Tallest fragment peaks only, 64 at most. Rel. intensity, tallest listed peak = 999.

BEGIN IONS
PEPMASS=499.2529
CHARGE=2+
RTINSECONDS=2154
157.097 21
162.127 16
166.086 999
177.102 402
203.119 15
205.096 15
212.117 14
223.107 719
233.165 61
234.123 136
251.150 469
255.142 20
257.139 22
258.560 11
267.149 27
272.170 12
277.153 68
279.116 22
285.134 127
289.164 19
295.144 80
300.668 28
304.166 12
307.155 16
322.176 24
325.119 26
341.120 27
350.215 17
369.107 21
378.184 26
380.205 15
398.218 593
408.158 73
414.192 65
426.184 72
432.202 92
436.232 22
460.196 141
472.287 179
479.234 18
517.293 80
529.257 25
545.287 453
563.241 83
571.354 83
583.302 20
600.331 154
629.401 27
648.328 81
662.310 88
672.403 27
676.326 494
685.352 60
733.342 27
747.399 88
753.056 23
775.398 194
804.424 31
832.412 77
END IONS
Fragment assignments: 157.097 = int VG, 166.086 = y1, 205.096 = y2-H2O, 223.107 = y2, 251.150 = b2, 257.139 = int HF-CO, 267.149 = int FF-CO, 279.116 = int FM, 285.134 = int HF, 295.144 = int FF, 304.166 = y3-H2O, 322.176 = y3, 378.184 = int FMV, 380.205 = b3-H2O, 398.218 = b3, 426.184 = int FFM, 432.202 = int HFF, 517.293 = a4, 545.287 = b4, 563.241 = int HFFM, 648.328 = a5, 676.326 = b5, 747.399 = a6, 775.398 = b6, 804.424 = a7, 832.412 = b7
Candidates, best first:
1. LHFFMVGF - 99%
Modifications: none | Molecular formula: C51H68N10O9S | Bond coverage: 6 of 7 | Precursor neutral mass: 996.491 Da | Order not fixed by the main ion series: L1-H2

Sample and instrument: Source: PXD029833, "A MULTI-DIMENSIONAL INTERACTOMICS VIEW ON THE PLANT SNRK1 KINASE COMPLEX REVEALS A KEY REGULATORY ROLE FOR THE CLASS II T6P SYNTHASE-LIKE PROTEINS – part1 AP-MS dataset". Organism(s): Arabidopsis thaliana. The protease used was trypsin.